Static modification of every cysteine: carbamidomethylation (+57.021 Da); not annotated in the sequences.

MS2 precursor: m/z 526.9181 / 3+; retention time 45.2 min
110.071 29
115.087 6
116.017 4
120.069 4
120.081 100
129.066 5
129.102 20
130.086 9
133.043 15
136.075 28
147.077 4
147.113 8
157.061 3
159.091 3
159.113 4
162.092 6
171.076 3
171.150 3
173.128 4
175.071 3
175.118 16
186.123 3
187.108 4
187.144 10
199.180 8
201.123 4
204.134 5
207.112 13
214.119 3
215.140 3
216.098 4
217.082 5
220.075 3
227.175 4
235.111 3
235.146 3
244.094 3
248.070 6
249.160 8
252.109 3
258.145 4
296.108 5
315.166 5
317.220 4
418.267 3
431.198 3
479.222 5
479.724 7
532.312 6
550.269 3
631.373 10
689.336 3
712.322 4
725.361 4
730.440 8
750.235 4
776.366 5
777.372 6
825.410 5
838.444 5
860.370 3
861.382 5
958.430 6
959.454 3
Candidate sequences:
* SSGENCDVVVNTLGK: firm, 99%
Modified residues: only the fixed ones
Molecular formula: C63H107N19O26S
Calculated mass: 1577.7355 Da
Mass error: -1.9 ppm
Matched intensity: 25%
Bonds covered: 9 of 14
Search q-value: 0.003
Protein match: Polymeric immunoglobulin receptor (PIGR, P01833)
Location: 274-288
Species: Homo sapiens
Peptide ends: one end was not made by the enzyme
Order not fixed by the main ion series: G3-D7
Assignments:
110.071 29 ?
115.087 6 ?
116.017 4 ?
120.069 4 ?
120.081 100 ?
129.066 5 ?
129.102 20 y1-H2O
130.086 9 y1-NH3
133.043 15 imm C(cam)
136.075 28 ?
147.077 4 a2
147.113 8 y1
157.061 3 b2-H2O
159.091 3 ?
159.113 4 y3^2+
162.092 6 ?
171.076 3 ?
171.150 3 ?
173.128 4 ?
175.071 3 b2
175.118 16 ?
186.123 3 y2-H2O
187.108 4 y2-NH3
187.144 10 ?
199.180 8 ?
201.123 4 y4-NH3^2+
204.134 5 y2
207.112 13 ?
214.119 3 ?
215.140 3 ?
216.098 4 ?
217.082 5 ?
220.075 3 ?
227.175 4 ?
235.111 3 ?
235.146 3 ?
244.094 3 ?
248.070 6 ?
249.160 8 ?
252.109 3 ?
258.145 4 y5-NH3^2+
296.108 5 ?
315.166 5 ?
317.220 4 y3
418.267 3 y4
431.198 3 ?
479.222 5 ?
479.724 7 ?
532.312 6 y5
550.269 3 ?
631.373 10 y6
689.336 3 ?
712.322 4 ?
725.361 4 ?
730.440 8 y7
750.235 4 b7
776.366 5 ?
777.372 6 ?
825.410 5 ?
838.444 5 ?
860.370 3 ?
861.382 5 ?
958.430 6 ?
959.454 3 ?

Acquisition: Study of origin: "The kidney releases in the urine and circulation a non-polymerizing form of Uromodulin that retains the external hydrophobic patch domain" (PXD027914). This sample is of Homo sapiens origin. Recorded for this sample: material: urine; method: Orbitrap Exploris 480, FAIMS 3 compensation voltages, 180 min gradient. Digestion: trypsin. Peptides were fragmented with HCD.